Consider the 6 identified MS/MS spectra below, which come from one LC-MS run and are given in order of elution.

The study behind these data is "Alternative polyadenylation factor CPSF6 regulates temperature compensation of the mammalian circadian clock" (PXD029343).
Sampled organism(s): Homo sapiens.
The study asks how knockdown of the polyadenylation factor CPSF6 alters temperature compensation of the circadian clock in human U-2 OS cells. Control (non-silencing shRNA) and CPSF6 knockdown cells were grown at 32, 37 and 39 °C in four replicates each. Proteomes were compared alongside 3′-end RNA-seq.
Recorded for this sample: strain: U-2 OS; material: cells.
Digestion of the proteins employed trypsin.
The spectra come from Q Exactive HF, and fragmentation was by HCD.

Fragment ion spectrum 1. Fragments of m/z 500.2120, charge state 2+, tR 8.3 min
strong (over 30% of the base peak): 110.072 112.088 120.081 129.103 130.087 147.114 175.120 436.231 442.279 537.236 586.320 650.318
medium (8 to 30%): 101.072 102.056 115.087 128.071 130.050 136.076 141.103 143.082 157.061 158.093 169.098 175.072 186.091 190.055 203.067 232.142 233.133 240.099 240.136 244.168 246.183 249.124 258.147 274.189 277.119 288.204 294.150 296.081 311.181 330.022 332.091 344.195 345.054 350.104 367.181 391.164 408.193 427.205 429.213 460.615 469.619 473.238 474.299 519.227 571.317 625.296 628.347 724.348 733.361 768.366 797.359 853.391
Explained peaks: 147.114 is y1, 294.150 is y2, 408.193 is y3, 537.236 is y4, 650.318 is y5, 797.359 is y6, 203.067 is b2, 350.104 is b3, 129.103 is y1-H2O, 130.087 is y1-NH3, 277.119 is y2-NH3, 344.195 is y3-CH4SO, 391.164 is y3-NH3, 473.238 is y4-CH4SO, 519.227 is y4-H2O, 586.320 is y5-CH4SO, 733.361 is y6-CH4SO, 332.091 is b3-H2O, 175.072 is a2, 102.056 is imm(E)
Best hit: DSM(ox)IENM(ox)K
Confidence: 99%
Alternatives: none
Elemental formula: C38H66N10O17S2; Error: +4.6 ppm; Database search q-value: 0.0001; Protein: General vesicular transport factor p115 (USO1, O60763); Location: 757-764; Order not shown by the fragments: D1-S2

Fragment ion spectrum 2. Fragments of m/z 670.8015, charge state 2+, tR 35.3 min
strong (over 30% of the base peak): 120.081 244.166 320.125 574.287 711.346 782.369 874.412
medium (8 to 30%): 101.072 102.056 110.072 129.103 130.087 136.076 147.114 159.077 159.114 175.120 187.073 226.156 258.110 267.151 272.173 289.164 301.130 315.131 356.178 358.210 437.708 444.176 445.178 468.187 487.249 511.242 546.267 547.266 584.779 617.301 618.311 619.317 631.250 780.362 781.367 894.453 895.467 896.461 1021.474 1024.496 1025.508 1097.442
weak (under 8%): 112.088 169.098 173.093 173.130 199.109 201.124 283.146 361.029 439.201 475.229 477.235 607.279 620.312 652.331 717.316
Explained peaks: 147.114 is y1, 244.166 is y2, 358.210 is y3, 487.249 is y4, 574.287 is y5, 711.346 is y6, 356.178 is y6^2, 874.412 is y7, 437.708 is y7^2, 1021.474 is y8, 511.242 is y8^2, 584.779 is y9^2, 320.125 is b3, 1097.442 is b9, 129.103 is y1-H2O, 130.087 is y1-NH3, 226.156 is y2-H2O, 301.130 is int(YH), 468.187 is int(HSEN), 102.056 is imm(E), 110.072 is imm(H), 120.081 is imm(F), 136.076 is imm(Y)
Best hit: GDFFYHSENPK
Confidence: 99%
Alternatives: none
Elemental formula: C62H81N15O19; Error: +3.8 ppm; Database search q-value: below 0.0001; Protein: Transmembrane protein 43 (TMEM43, Q9BTV4); Location: 222-232; Order not shown by the fragments: G1-D2

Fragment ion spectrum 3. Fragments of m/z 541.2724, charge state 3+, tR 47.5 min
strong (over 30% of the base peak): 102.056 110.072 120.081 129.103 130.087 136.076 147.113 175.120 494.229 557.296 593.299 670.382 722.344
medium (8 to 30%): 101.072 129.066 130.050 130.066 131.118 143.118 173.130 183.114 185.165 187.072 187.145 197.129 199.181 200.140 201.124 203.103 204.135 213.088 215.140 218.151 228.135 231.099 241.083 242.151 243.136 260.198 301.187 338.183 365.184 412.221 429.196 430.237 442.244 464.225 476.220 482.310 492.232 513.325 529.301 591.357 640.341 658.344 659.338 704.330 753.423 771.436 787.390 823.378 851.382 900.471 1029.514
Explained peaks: 147.113 is y1, 218.151 is y2, 365.184 is y3, 494.229 is y4, 593.299 is y5, 722.344 is y6, 851.382 is y7, 557.296 is b5, 670.382 is b6, 771.436 is b7, 900.471 is b8, 1029.514 is b9, 129.103 is y1-H2O, 130.087 is y1-NH3, 200.140 is y2-H2O, 201.124 is y2-NH3, 301.187 is y3-CH4SO, 476.220 is y4-H2O, 658.344 is y6-CH4SO, 704.330 is y6-H2O, 787.390 is y7-CH4SO, 753.423 is b7-H2O, 529.301 is a5, 102.056 is imm(E)
Best hit: KLEGELTEEVEM(ox)AK
Confidence: 99%
Alternatives: none
Elemental formula: C68H116N16O27S; Error: +2.3 ppm; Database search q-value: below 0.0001; Protein: Structural maintenance of chromosomes protein 1A (SMC1A, Q14683); Location: 454-467; Order not shown by the fragments: K1-E5

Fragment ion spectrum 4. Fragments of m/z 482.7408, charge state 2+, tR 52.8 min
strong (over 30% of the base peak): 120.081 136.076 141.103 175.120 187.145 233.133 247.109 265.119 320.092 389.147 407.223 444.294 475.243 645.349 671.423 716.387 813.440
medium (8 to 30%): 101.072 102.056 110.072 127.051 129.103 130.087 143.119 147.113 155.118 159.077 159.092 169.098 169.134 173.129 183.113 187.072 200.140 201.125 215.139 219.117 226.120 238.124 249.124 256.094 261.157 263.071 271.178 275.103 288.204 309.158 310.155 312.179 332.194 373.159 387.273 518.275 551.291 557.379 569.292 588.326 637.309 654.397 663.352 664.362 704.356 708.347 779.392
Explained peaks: 147.113 is y1, 261.157 is y2, 332.194 is y3, 518.275 is y4, 704.356 is y5, 129.103 is y1-H2O, 130.087 is y1-NH3, 569.292 is b4-CH4SO, 233.133 is a2, 159.092 is imm(W)
Best hit: M(ox)IWWANK
Confidence: 90%
Alternatives: none
Elemental formula: C46H65N11O10S; Error: +3.5 ppm; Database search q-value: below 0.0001; Protein: Stalled ribosome sensor GCN1 (GCN1, Q92616); Location: 2573-2579; Order not shown by the fragments: M1-I2
Further peaks fit a co-eluting peptide: GDM(ox)VTLPAGIYHR (3+), giving 175.120 is y1, 312.179 is y2, 320.092 is b3, 475.243 is y3, 588.326 is y4, 645.349 is y5, 716.387 is y6, 813.440 is y7

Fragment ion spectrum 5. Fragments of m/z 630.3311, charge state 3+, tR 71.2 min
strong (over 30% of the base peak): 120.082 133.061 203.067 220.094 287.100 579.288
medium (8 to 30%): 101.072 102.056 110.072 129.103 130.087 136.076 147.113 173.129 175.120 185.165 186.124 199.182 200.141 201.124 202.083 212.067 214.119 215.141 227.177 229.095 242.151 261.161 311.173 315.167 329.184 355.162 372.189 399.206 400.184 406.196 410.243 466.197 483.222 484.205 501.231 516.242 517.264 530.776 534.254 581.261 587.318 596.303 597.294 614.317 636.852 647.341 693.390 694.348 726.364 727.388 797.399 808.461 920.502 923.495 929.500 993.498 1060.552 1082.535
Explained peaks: 147.113 is y1, 581.261 is y5, 694.348 is y6, 993.498 is y9, 579.288 is b5, 726.364 is b6, 797.399 is b7, 399.206 is b7^2, 1082.535 is b10, 129.103 is y1-H2O, 130.087 is y1-NH3, 200.141 is y2-H2O, 201.124 is y2-NH3, 517.264 is y5-CH4SO, 929.500 is y9-CH4SO, 101.072 is imm(Q), 102.056 is imm(E), 110.072 is imm(H), 120.082 is imm(F)
Best hit: HLAEQFAVGEIITDM(ox)AK
Confidence: 90%
Alternatives: none
Elemental formula: C83H133N21O27S; Error: +16.6 ppm; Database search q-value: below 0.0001; Protein: Serine/threonine-protein kinase VRK1 (VRK1, Q99986); Location: 18-34; Order not shown by the fragments: H1-Q5, G9-E10, T13-A16

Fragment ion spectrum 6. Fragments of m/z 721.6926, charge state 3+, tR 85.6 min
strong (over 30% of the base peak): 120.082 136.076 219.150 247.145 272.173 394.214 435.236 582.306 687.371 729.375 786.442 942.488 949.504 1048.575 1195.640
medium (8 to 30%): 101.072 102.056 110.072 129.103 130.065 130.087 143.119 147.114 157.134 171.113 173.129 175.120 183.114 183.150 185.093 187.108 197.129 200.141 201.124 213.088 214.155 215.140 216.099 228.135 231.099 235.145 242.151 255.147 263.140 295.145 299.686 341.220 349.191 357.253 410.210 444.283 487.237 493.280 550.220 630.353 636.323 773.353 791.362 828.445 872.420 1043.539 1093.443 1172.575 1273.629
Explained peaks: 175.120 is y1, 272.173 is y2, 435.236 is y3, 582.306 is y4, 729.375 is y5, 828.445 is y6, 942.488 is y7, 1043.539 is y8, 1172.575 is y9, 1273.629 is y10, 242.151 is b2, 341.220 is b3, 791.362 is b7, 255.147 is y2-NH3, 773.353 is b7-H2O, 872.420 is b8-H2O, 101.072 is a1, 214.155 is a2, 394.214 is int(VFF), 102.056 is imm(E), 120.082 is imm(F), 136.076 is imm(Y)
Best hit: QLVTSM(ox)DVTETNVFFYPR
Confidence: 99%
Alternatives: none
Elemental formula: C97H147N23O31S; Error: +9.5 ppm; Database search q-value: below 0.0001; Protein: Protein transport protein Sec24C (SEC24C, P53992); Location: 933-950; Order not shown by the fragments: Q1-L2, T4-D7